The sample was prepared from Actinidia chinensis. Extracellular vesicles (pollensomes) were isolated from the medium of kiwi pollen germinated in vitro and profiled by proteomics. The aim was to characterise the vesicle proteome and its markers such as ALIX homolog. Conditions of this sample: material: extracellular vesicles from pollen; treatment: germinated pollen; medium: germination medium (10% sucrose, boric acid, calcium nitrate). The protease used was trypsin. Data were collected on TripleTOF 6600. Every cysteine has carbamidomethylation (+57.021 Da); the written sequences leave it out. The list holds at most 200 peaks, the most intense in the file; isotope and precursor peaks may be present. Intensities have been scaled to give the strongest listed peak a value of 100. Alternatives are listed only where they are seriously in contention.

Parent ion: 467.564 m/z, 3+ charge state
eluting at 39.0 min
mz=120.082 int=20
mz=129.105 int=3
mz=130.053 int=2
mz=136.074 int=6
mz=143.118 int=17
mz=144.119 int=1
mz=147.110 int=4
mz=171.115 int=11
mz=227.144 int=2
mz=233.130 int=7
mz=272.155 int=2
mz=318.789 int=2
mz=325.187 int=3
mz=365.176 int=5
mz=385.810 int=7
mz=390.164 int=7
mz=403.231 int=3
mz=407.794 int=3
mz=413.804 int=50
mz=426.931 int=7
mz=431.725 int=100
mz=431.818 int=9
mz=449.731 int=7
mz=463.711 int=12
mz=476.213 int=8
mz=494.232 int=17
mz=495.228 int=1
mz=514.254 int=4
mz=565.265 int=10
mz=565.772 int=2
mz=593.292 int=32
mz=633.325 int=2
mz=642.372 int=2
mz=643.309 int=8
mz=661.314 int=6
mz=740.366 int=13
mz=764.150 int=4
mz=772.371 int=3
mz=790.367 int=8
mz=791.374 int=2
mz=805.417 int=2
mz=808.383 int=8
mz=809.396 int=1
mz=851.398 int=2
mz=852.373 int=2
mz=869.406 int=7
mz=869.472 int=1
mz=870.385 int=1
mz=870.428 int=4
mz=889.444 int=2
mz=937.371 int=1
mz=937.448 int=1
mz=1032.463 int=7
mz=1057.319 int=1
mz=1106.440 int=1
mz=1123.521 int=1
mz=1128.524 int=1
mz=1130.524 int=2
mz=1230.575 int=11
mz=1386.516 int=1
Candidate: GLTPYEFVESMK
Reliability: secure, 99%
Mods: none | Elemental formula: C64H97N13O20S | Calculated mass: 1399.6694 Da | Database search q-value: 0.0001 | Measured neutral mass: 1399.670 Da | Order not fixed by the main ion series: G1-L2, E9-S10
Matched peaks: 593.29 y5, 120.08 imm. F, 494.23 y4, 143.12 a2, 740.37 y6, 171.12 b2, 1230.58 y10, 565.27 y9(2+), 643.31 b6-H2O, 476.21 y4-H2O, 790.37 b7-H2O, 808.38 b7, 869.41 y7, 1032.46 y8, 390.16 internal-PYE, 136.07 imm. Y, 661.31 b6, 147.11 y1, 565.77 y9(2+) 13C, 272.16 b3, 633.33 a6, 851.40 y7-H2O, 791.37 b7-H2O 13C, 889.44 b8-H2O, 852.37 y7-NH3, 144.12 a2 13C, 1123.52 b10